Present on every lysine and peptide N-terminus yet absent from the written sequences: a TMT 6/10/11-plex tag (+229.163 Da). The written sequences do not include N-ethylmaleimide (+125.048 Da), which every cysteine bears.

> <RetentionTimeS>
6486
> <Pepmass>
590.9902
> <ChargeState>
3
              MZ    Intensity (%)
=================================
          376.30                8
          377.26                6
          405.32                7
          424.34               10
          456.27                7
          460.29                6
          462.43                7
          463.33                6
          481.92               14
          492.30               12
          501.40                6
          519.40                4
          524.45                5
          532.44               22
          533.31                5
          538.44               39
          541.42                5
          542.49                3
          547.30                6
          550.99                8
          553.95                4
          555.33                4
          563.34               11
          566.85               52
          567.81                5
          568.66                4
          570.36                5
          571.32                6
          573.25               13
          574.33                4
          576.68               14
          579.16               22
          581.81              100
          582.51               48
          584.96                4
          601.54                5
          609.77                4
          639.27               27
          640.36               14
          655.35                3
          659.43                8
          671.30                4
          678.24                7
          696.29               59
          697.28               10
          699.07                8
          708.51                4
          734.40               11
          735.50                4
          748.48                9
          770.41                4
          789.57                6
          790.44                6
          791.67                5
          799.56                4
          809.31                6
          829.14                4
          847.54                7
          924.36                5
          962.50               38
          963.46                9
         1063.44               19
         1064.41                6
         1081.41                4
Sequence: IVEYLDIGFDTTR 0.99
Molecular formula: C78[13C]4H128N17[15N]O25
Mass error: +4.8 ppm
Intensity explained: 42%
Source protein: Collagen alpha-3(VI) chain (Col6a3, E9PWQ3)
Position in protein: 1255-1267
Organism: Mus musculus
Observed mass: 1769.949 Da
Labelled peaks: y4 (492.30), y5 (639.27), y6 (696.29), y7 (809.31), y7^2 (405.32), y8 (924.36), y9^2 (519.40), b3 (571.32), b4 (734.40), b5 (847.54), b6 (962.50), b6^2 (481.92), b7^2 (538.44), b8^2 (566.85), b11^2 (748.48), b2-18 or b5^2 (424.34), y6 iso1 (697.28), b4 iso1 (735.50), b6 iso1 (963.46)

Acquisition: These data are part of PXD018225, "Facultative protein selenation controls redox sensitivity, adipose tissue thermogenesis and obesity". The sample was taken from Mus musculus. The digestion used trypsin. Instrument and fragmentation method: LTQ Orbitrap Velos, CID. Fragments were measured at unit resolution, so match them within 0.5 m/z.